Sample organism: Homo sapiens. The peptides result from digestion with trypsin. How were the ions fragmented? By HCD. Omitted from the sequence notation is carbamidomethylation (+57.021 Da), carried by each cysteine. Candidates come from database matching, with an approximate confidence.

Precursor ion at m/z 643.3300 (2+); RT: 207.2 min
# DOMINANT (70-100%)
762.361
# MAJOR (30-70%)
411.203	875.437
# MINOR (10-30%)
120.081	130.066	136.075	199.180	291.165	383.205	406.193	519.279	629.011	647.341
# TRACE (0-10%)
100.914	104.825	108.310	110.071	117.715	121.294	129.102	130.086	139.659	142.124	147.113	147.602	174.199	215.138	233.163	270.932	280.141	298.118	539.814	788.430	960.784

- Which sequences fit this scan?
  {"[Gln->pyro-Glu]-QWLIDQIDSGK": 0.99}

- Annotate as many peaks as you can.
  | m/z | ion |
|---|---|
| 129.102 | y1-H2O |
| 130.086 | y1-NH3 |
| 147.113 | y1 |
| 291.165 | y3 |
| 298.118 | b2 |
| 383.205 | a3 |
| 406.193 | y4 |
| 411.203 | b3 |
| 519.279 | y5 |
| 647.341 | y6 |
| 762.361 | y7 |
| 875.437 | y8 |

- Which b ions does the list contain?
  b2 and b3.

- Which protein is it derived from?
  Interferon regulatory factor 4 (IRF4, Q15306), residues 26 to 36.